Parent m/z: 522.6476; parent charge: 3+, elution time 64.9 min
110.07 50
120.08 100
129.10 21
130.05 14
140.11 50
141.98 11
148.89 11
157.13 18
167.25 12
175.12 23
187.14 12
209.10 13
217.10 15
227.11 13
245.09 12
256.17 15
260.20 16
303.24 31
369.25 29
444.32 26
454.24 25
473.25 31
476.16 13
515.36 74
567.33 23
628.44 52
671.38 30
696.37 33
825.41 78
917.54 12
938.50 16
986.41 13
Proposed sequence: ARPELEELLAK(+56.03)LK
Assignment confidence: 90%
Not ruled out: none found
Elemental formula: C71H124N18O21
Calculated monoisotopic mass: 1564.9188 Da
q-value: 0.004
Protein match: Large ribosomal subunit protein mL48 (MRPL48, Q96GC5)
Organism: Homo sapiens
Neutral mass: 1564.921 Da
Matched peaks:
110.07 50 ?
120.08 100 ?
129.10 21 y1-H2O
130.05 14 ?
140.11 50 ?
141.98 11 ?
148.89 11 ?
157.13 18 ?
167.25 12 ?
175.12 23 ?
187.14 12 ?
209.10 13 ?
217.10 15 ?
227.11 13 ?
245.09 12 ?
256.17 15 ?
260.20 16 y2
303.24 31 ?
369.25 29 internal LAK(+56.03)
444.32 26 y3
454.24 25 b4
473.25 31 ?
476.16 13 ?
515.36 74 y4
567.33 23 b5
628.44 52 y5
671.38 30 ?
696.37 33 b6
825.41 78 b7
917.54 12 ?
938.50 16 b8
986.41 13 ?

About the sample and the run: Biological source: Homo sapiens. Sample conditions: strain: U2OS; material: cells (histone gel bands from total extract). Protease used: trypsin. Precursors were fragmented using HCD; instrument: Q Exactive HF.